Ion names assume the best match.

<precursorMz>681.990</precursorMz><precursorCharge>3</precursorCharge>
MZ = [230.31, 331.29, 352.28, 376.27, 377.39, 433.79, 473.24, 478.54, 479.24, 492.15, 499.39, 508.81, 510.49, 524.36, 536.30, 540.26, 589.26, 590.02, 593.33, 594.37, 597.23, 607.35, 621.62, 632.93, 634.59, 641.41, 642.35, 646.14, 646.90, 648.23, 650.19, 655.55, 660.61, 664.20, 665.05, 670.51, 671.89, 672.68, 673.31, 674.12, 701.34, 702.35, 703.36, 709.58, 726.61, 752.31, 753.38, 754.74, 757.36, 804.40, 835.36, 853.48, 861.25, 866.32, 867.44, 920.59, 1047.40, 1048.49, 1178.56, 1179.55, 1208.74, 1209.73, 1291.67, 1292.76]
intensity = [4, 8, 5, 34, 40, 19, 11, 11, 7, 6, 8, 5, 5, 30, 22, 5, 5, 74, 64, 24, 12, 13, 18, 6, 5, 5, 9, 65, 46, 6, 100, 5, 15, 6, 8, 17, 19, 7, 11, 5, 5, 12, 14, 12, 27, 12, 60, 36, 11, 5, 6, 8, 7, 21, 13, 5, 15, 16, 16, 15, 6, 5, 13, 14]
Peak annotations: [(376.27, "y1"), (536.30, "y2"), (593.33, "y3"), (753.38, "y4"), (377.39, "y4++"), (866.32, "y5"), (433.79, "y5++"), (499.39, "y6++"), (331.29, "b1"), (701.34, "b5"), (861.25, "b6"), (1047.40, "b7"), (524.36, "b7++"), (1178.56, "b8"), (590.02, "b8++"), (1291.67, "b9"), (646.14, "b9++"), (726.61, "b10++"), (754.74, "b11++"), (594.37, "y3 isotope"), (867.44, "y5 isotope"), (1179.55, "b8 isotope")]
Best candidate: (+229.16)-TPTGDC(+57.02)WMLC(+57.02)GC(+57.02)K(+229.16)
Confidence in the match: 99%
Alternatives: none
PTMs: a TMT 6/10/11-plex tag on the N-terminus, carbamidomethylation on C6, carbamidomethylation on C10, carbamidomethylation on C12 and a TMT 6/10/11-plex tag on K13 | Calculated monoisotopic mass: 2042.9452 Da | Intensity explained: 55% | Bonds covered: 9 of 12 | Measured neutral mass: 2042.948 Da | Order not shown by the fragments: P2-D5

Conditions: Sample species: Paratrimastix pyriformis. Sample conditions: material: cells; tmt channels: differential centrifugation subcellular fractions (LOPIT). The enzyme used for digestion was trypsin. Tandem mass spectra were obtained on Orbitrap Fusion by means of CID fragmentation. Low-resolution MS/MS; allow 0.5 m/z on fragment masses.